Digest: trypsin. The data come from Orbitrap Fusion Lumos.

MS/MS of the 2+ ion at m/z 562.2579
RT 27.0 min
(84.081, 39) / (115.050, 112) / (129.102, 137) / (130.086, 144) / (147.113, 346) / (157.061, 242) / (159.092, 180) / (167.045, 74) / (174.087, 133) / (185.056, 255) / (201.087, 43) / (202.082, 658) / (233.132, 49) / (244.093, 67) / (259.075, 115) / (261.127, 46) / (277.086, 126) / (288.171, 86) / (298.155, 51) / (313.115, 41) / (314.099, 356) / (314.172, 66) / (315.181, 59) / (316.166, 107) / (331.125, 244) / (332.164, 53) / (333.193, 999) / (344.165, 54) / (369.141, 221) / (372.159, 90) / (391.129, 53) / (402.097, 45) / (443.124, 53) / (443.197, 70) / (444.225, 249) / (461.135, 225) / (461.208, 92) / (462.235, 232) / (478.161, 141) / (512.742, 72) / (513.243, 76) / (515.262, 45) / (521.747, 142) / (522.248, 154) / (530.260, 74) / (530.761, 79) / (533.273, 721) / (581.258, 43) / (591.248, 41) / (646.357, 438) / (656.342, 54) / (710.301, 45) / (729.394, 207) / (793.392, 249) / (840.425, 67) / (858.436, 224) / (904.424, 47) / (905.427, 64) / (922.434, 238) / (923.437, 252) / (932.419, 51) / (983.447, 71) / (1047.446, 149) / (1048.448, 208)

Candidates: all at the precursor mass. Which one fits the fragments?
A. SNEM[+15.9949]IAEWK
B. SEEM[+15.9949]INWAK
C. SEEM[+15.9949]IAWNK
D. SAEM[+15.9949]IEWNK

The peptide is SNEM[+15.9949]IAEWK (A). Matched b and y ions stand at 11 for A, 1 for B, 1 for C and 1 for D.

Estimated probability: 0.99
Explained peaks:
- immonium K-NH3, 84.081
- y1-H2O, 129.102
- y1-NH3, 130.086
- y1, 147.113
- immonium W, 159.092
- a2, 174.087
- b2-NH3, 185.056
- AE internal, 201.087
- b2, 202.082
- M[+15.9949]I-CO internal, 233.132
- NE internal, 244.093
- EM[+15.9949]-H2O internal, 259.075
- M[+15.9949]I internal, 261.127
- EM[+15.9949] internal, 277.086
- b3-H2O, 313.115
- b3-NH3, 314.099
- IAE internal, 314.172
- y2-H2O, 315.181
- y2-NH3, 316.166
- b3, 331.125
- M[+15.9949]IA internal, 332.164
- y2, 333.193
- NEM[+15.9949] internal, 391.129
- y3-H2O, 444.225
- b4-NH3, 461.135
- EM[+15.9949]IA internal, 461.208
- y3, 462.235
- b4, 478.161
- y4-H2O, 515.262
- parent-CH4SO++, 530.260
- parent-CH4SO++ iso1, 530.761
- y4, 533.273
- b5, 591.248
- y5, 646.357
- y6-CH4SO, 729.394
- y6, 793.392
- y7-CH4SO, 858.436
- y7-H2O, 904.424
- y7, 922.434
- y7 iso1, 923.437